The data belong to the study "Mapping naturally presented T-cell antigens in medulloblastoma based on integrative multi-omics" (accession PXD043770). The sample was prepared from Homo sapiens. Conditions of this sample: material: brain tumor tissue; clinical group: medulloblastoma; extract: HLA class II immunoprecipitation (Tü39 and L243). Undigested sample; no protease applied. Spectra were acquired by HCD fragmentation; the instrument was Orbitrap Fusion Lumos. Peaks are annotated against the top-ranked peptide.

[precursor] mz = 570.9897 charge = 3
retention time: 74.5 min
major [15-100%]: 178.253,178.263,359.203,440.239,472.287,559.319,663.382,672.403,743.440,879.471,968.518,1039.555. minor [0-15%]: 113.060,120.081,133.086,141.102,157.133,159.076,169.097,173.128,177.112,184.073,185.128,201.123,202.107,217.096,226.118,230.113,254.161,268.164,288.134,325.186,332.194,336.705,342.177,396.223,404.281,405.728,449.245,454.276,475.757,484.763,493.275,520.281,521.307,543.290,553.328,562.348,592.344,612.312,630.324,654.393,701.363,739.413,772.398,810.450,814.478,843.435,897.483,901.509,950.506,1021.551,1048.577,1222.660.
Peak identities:
120.081,immonium F
141.102,a2
157.133,int(AL-CO)
159.076,int(SA)
169.097,b2
173.128,int(LS-CO)
185.128,int(AL)
201.123,int(LS)
226.118,int(PQ)
230.113,int(SAA)
254.161,int(PR)
268.164,b3
325.186,int(VPQ)
336.705,y6++
342.177,y3-NH3
359.203,y3
396.223,int(PQVA)
454.276,y4-H2O
472.287,y4
493.275,b5
521.307,int(PVPQV)
543.290,int(PQVAF)
559.319,y5
592.344,b6
630.324,int(PQVAFS)
654.393,y6-H2O
663.382,b7
672.403,y6
743.440,y7
810.450,b8
814.478,y8
879.471,b9-H2O
897.483,b9
901.509,y9
950.506,b10-H2O
968.518,b10
1021.551,b11-H2O
1039.555,b11
1048.577,y10
Best hit: APVPQVAFSAALSLPRS (very strong)
Calculated mass: 1709.9465 Da | Error: +0.5 ppm | Share of listed intensity explained: 77% | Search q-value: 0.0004 | From protein: EMILIN-1 (EMILIN1, Q9Y6C2) | Protein's organism: Homo sapiens | Observed mass: 1709.947 Da